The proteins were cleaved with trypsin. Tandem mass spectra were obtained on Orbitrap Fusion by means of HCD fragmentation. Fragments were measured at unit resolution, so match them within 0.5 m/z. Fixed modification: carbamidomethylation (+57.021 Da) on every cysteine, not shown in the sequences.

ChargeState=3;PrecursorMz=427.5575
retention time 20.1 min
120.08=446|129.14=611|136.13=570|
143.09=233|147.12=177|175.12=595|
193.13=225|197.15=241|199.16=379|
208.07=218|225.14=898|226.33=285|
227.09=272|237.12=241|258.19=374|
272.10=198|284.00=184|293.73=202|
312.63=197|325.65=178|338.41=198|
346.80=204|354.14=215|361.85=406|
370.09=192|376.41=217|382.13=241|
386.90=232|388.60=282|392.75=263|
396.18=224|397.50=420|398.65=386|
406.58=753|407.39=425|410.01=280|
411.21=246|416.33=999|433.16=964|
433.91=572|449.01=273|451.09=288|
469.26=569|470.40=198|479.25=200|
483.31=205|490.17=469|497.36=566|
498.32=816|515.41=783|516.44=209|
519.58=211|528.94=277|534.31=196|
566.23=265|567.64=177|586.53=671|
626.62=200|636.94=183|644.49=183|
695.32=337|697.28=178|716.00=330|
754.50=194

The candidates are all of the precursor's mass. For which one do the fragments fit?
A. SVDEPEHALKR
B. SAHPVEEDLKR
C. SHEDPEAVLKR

C, peptide SHEDPEAVLKR.

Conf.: 0.99
Peak assignments: 175.12 is y(1); 197.15 is a(2); 225.14 is b(2); 258.19 is y(4)^2; 293.73 is y(5)^2; 354.14 is b(3); 416.33 is y(3); 433.16 is b(8)^2; 469.26 is b(4); 470.40 is b(4) iso1; 490.17 is b(9)^2; 497.36 is y(4)-H2O; 515.41 is y(4); 516.44 is y(4) iso1; 528.94 is y(9)^2; 566.23 is b(5); 586.53 is y(5); 695.32 is b(6)